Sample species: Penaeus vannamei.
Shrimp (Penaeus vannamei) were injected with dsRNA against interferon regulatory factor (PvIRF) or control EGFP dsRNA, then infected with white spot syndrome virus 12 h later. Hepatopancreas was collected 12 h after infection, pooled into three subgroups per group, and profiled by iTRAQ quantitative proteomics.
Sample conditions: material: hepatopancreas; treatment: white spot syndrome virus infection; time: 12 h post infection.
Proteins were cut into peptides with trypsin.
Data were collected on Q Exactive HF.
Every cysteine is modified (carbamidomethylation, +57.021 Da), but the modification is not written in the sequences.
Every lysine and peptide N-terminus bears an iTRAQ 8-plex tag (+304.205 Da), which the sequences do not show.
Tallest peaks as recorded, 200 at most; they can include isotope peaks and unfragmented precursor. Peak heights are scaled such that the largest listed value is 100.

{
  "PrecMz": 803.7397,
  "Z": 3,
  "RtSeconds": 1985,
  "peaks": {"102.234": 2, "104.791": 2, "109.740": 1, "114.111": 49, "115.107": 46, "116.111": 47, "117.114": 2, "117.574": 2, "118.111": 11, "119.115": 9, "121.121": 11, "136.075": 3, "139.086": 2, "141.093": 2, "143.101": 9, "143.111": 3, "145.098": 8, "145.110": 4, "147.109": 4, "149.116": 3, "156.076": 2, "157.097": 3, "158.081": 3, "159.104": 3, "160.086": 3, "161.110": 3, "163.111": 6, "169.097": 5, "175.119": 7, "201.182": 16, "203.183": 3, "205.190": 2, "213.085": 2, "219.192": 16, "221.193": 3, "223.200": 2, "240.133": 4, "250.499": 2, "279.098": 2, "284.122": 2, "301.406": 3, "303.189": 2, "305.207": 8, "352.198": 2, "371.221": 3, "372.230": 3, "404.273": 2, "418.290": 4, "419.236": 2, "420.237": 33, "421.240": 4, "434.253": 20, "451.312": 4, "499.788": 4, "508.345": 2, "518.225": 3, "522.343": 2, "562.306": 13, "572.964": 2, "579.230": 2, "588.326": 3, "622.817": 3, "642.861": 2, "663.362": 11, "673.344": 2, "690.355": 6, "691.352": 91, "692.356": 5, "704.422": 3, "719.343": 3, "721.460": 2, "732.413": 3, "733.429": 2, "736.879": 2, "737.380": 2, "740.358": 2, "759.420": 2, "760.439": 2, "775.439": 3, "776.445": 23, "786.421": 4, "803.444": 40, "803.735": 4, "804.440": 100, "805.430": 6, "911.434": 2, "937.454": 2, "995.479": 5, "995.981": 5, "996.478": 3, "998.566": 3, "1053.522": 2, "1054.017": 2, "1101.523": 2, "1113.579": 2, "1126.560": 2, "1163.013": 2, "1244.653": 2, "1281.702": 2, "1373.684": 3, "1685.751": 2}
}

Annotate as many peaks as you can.
114.111	reporter
116.111	reporter
115.107	reporter
420.237	b1+
434.253	y4-NH3++
118.111	reporter
121.121	reporter
119.115	reporter
175.119	y1+
995.479	y14++
995.981	y14++ 13C
499.788	y5++
803.735	p+++
421.240	b1+ 13C
240.133	internal PAA
136.075	imm Y
998.566	y5+
996.478	y14++ 13C2
518.225	internal PAAYD
704.422	y3-NH3+
622.817	y7++
588.326	b3+
1373.684	y8+
117.114	reporter
1113.579	y6+
937.454	b6+
736.879	y9++
1244.653	y7+
911.434	y12++
721.460	y3+
737.380	y9++ 13C

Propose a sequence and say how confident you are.
DPAAYDVEMDNYNKR
Chance of being right: 99%

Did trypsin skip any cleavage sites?
n = 1; after K14.

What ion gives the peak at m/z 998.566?
At m/z 998.566 the ion is y5+, which denotes the last 5 residues (NYNKR), charge 1+.

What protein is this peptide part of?
Aquaporin 1 (C7M84_005850, A0A3R7N2N5), residues 360 to 374 (not unique: other genes encoding it, 1).